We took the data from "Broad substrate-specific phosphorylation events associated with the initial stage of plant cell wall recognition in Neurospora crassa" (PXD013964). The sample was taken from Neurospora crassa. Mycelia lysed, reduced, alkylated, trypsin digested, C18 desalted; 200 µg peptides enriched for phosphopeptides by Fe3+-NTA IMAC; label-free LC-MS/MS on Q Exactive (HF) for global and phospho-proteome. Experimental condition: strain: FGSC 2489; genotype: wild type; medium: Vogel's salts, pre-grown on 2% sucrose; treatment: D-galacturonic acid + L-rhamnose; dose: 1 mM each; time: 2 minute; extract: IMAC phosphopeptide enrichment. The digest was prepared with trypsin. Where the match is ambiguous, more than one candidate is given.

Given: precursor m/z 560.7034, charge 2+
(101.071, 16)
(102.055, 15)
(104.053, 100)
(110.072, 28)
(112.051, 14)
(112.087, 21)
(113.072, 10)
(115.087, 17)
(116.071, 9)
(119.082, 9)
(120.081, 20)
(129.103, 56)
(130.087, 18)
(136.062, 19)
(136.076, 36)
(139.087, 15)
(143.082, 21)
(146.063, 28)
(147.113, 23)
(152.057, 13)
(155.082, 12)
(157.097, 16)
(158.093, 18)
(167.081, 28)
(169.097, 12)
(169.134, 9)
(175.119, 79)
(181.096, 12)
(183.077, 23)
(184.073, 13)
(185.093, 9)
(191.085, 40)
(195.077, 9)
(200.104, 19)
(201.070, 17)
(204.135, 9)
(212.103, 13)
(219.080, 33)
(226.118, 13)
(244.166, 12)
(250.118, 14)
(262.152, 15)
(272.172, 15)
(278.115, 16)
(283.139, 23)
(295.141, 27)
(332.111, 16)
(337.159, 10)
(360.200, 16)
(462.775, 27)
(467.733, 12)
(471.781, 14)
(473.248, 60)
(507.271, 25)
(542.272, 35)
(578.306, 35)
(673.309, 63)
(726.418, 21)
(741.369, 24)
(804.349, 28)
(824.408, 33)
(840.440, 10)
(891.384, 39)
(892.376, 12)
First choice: MSMMS[Phospho]PNSR
Confidence: firm, 99%
Molecular formula: C39H70N13O17PS3; Calculated mass: 1119.3912 Da; Precursor mass error: +0.9 ppm; Bond coverage: 4 of 8; Protein match: DUF4045 domain-containing protein (NCU00219, Q7RXK8)
Peaks accounted for: {"imm(M)": 104.053, "imm(R-NH3)": 112.087, "y1-NH3": 158.093, "y1": 175.119, "a2": 191.085, "b2-H2O": 201.070, "b2": 219.080, "y2": 262.152, "b3-H2O": 332.111, "y6-H3PO4++": 337.159, "y4": 473.248, "y5-H3PO4": 542.272, "y6-H3PO4": 673.309, "y7-H3PO4": 804.349, "y8-H3PO4": 891.384}